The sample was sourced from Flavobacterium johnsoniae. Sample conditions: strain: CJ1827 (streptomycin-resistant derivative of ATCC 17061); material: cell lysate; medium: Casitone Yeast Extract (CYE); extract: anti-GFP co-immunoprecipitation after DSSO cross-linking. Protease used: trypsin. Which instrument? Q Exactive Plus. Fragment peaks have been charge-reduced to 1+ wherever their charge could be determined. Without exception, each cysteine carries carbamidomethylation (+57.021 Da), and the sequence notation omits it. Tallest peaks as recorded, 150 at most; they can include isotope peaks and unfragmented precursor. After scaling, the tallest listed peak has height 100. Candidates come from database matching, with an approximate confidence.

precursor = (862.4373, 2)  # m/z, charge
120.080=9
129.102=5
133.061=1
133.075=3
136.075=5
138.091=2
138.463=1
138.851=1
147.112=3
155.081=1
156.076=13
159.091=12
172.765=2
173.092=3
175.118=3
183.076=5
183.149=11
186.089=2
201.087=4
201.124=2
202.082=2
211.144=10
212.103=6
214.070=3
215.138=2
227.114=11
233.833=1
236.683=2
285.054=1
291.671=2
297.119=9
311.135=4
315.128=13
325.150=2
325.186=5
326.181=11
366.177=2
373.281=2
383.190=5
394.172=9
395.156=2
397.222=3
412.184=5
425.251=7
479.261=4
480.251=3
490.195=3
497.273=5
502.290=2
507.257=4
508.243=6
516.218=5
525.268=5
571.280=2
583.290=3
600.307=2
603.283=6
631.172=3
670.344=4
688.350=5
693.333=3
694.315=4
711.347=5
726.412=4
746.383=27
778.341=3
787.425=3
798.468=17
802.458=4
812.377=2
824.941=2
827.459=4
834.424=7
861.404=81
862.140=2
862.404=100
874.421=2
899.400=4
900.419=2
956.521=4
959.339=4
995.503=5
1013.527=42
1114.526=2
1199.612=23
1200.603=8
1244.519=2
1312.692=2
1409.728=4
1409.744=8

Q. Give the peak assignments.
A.
156.076	y1
227.114	y2
326.181	y3
425.251	y4
726.412	y7
827.459	y8
1013.527	y10
1199.612	y11
600.307	y11++
1312.692	y12
1409.744	y13
201.087	b2
315.128	b3
412.184	b4
525.268	b5
711.347	b6
183.076	b2-H2O
297.119	b3-H2O
394.172	b4-H2O
395.156	b4-NH3
508.243	b5-NH3
693.333	b6-H2O
694.315	b6-NH3
173.092	a2
497.273	a5
183.149	PL-CO internal
186.089	AN internal
211.144	PL internal
212.103	NP internal
215.138	TL internal
325.186	NPL internal
397.222	PLW internal
583.290	PLWGE internal
159.091	imm. W

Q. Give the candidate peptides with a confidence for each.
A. EANPLWGETSTLVVAH
Est. probability: 0.99

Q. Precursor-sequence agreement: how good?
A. Calculated m/z: 862.4361; error: +1.4 ppm.

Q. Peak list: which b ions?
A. b2, b3, b4, b5 and b6.

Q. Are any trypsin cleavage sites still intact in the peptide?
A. No.

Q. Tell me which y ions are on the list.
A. y1, y2, y3, y4, y7, y8, y10, y11, y12 and y13.